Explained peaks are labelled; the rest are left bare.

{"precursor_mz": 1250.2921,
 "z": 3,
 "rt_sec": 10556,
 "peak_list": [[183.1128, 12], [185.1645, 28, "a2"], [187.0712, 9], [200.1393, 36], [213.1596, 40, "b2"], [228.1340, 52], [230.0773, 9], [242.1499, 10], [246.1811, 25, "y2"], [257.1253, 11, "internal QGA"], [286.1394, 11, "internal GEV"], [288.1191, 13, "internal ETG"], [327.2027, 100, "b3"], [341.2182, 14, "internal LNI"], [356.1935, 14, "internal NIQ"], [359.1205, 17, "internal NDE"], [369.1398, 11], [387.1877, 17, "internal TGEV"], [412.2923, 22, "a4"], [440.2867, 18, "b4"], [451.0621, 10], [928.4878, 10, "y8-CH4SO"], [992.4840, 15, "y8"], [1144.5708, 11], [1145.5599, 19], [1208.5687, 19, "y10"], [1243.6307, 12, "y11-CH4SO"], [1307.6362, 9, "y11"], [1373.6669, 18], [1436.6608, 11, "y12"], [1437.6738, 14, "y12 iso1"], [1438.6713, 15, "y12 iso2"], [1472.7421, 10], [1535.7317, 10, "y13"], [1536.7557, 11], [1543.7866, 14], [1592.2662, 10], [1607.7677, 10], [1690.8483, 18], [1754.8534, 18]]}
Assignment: VLNIQGAETGEVVTLNDEIFAVEVSEHAM(ox)YLDVK
Estimated probability: 90%
Alternatives: nothing close
Calculated mass: 3747.8553 Da; Cleavages seen: 9 of 33; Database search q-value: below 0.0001; Protein's organism: Chlorobaculum tepidum; Measured neutral mass: 3747.854 Da

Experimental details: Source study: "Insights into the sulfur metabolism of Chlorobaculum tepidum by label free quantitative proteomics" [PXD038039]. Species sampled: Chlorobaculum tepidum TLS. Recorded for this sample: material: whole cell lysate; time: 40 hours post incubation. Digestion: trypsin. Fragmentation was done with HCD.